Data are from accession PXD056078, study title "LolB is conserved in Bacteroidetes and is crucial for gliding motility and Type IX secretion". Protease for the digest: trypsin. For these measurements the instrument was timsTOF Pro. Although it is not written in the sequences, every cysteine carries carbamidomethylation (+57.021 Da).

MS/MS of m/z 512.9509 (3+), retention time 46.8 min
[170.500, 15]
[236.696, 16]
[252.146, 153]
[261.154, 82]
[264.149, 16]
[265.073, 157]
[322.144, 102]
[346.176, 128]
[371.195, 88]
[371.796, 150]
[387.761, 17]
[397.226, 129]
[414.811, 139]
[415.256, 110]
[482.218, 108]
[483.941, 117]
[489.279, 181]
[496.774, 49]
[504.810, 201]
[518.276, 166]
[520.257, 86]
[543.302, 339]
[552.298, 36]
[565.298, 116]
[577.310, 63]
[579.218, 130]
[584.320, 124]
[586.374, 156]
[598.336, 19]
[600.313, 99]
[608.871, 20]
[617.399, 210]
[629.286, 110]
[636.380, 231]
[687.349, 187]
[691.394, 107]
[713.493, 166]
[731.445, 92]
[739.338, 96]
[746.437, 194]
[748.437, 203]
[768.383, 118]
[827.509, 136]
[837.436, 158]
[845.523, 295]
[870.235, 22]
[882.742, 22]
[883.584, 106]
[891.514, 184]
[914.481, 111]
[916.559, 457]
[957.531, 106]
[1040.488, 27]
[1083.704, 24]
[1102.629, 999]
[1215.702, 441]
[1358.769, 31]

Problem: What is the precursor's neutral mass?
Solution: 1535.831 Da, obtained as 3 × (m/z − 1.00728).

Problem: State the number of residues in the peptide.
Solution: A total of 13 residues.

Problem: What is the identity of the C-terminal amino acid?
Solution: K, lysine.

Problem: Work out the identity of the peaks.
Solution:
- y5, 617.399
- y6 +E, 746.437
- y7 +V, 845.523
- y8 +A, 916.559
- y9 +W, 1102.629
- y10 +L, 1215.702
- y12(3+) +SF, 483.941
- b3 +SSF, 322.144
- y7-H2O, 827.509
- y9-NH3(2+), 543.302
- b12-NH3(2+), 687.349
- int FLWA, 518.276

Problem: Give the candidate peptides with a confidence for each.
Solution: SSFLWAVEQTLKK
Reliability: confident